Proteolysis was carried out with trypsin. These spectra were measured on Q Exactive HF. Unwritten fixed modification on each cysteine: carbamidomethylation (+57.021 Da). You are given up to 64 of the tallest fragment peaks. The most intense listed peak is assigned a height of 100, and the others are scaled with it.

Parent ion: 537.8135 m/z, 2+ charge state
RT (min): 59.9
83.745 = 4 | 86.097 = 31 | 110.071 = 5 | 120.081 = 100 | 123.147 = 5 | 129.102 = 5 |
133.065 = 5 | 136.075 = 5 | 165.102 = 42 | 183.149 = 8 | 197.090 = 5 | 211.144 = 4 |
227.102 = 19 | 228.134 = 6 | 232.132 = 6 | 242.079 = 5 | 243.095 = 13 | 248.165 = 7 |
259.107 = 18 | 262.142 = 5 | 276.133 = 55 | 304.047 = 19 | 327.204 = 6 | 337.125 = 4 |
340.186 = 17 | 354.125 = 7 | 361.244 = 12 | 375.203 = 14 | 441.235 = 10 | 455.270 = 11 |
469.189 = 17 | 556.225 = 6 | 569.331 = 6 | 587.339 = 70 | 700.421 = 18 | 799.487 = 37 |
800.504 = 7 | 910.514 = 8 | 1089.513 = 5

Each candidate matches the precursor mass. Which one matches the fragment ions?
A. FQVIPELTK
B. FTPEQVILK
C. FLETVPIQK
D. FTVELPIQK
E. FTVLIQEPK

Option A, FQVIPELTK. Matched b and y ions by option: 6 for A, 0 for B, 0 for C, 0 for D and 0 for E.

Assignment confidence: confident, 99%
Fragment annotation: 86.097 -> imm(L/I), 120.081 -> imm(F), 129.102 -> y1-H2O, 183.149 -> internal IP-CO, 211.144 -> internal IP, 227.102 -> internal PE, 228.134 -> internal QV, 259.107 -> b2-NH3, 276.133 -> b2, 340.186 -> internal IPE, 361.244 -> y3, 375.203 -> b3, 441.235 -> internal PELT, 455.270 -> y8-H2O²⁺, 569.331 -> y5-H2O, 587.339 -> y5, 700.421 -> y6, 799.487 -> y7